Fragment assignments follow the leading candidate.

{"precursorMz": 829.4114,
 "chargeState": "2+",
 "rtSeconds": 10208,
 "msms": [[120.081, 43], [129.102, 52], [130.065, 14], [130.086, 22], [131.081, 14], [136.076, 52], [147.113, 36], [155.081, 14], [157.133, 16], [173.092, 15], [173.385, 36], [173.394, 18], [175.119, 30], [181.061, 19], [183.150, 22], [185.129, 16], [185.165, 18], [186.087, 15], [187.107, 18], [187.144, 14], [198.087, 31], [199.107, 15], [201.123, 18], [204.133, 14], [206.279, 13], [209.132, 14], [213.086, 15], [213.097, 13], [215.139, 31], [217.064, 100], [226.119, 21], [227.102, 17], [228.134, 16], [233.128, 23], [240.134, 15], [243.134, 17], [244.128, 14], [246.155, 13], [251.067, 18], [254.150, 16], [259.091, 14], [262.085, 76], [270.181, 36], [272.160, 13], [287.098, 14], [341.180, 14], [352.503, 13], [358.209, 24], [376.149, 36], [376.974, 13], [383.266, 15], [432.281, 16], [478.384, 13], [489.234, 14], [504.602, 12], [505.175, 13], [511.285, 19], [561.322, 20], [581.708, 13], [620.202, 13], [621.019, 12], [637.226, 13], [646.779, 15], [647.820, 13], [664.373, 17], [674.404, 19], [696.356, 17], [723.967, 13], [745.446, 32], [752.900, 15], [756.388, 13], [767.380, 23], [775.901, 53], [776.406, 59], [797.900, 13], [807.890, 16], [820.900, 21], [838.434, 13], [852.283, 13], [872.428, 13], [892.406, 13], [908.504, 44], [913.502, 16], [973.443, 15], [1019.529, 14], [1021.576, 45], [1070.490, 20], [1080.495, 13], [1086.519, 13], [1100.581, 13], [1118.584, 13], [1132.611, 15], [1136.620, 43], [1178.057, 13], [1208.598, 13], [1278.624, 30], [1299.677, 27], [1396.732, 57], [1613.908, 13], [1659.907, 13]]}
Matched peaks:
129.102	y(1)-H2O
130.086	y(1)-NH3
136.076	imm(Y)
147.113	y(1)
198.087	b(2)-CH4SO
262.085	b(2)
376.149	internal-PYD
432.281	y(4)
489.234	internal-PYDL
505.175	b(4)-NH3
561.322	y(5)
620.202	b(5)-NH3
637.226	b(5)
674.404	y(6)
745.446	y(7)
820.900	parent-NH3²⁺
908.504	y(8)
1136.620	y(10)
1299.677	y(11)
1396.732	y(12)
Rank 1: M(+15.99)NPYDLYALETALK
Posterior probability: 99%
Modified residues: oxidation on M1 | Molecular formula: C75H116N16O24S | Precursor mass error: +0.8 ppm | Share of listed intensity explained: 30% | Cleavages seen: 10 of 13 | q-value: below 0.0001

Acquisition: Sample details: organism: human gut microbiota; material: fecal microbes (stool). Protease: trypsin. Note that the data were acquired on Orbitrap Fusion with HCD fragmentation.